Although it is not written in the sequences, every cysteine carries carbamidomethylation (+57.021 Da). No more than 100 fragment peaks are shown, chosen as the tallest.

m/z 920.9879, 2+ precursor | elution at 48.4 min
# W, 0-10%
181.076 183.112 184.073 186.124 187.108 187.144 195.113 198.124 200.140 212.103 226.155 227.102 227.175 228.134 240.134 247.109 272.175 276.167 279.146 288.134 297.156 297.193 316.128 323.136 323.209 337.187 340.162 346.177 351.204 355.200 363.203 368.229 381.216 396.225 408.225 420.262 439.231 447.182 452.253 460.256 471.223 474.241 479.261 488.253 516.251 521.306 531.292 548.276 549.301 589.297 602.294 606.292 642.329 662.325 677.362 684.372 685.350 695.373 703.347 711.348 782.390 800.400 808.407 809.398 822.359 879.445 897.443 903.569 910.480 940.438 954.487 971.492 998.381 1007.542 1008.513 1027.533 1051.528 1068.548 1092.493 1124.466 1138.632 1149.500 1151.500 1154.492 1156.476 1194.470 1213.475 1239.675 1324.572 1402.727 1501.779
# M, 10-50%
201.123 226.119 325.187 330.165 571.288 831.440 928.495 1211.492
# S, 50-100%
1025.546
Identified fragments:
* 200.140 = y2-H2O
* 201.123 = y2-NH3
* 212.103 = b2
* 323.136 = b3-NH3
* 323.209 = PPK internal
* 325.187 = PQV internal
* 337.187 = PKE-H2O internal
* 340.162 = b3
* 355.200 = PKE internal
* 420.262 = PPPK internal
* 439.231 = b4
* 452.253 = PPKE internal
* 488.253 = PQVY internal
* 549.301 = PPPKE internal
* 589.297 = PQVYT internal
* 602.294 = b5
* 606.292 = y5
* 677.362 = PPPKEQ internal
* 703.347 = b6
* 711.348 = PPKEQM internal
* 831.440 = y7
* 910.480 = y8-H2O
* 928.495 = y8
* 1007.542 = y9-H2O
* 1008.513 = y9-NH3
* 1025.546 = y9
* 1138.632 = y10
* 1239.675 = y11
Suggested sequence: [Carbamyl]-APQVYTIPPPKEQMAK (85%)
PTMs: carbamylation on the N-terminus
Elemental formula: C83H133N21O24S
Theoretical neutral mass: 1839.9553 Da
Precursor error: +3.2 ppm
Bond coverage: 9 of 15
Precursor neutral mass: 1839.961 Da
Residues the ladder does not order: A1-P2, P10-K11, E12-K16

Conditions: Protease for the digest: trypsin. Spectra were acquired by HCD fragmentation; the instrument was Q Exactive.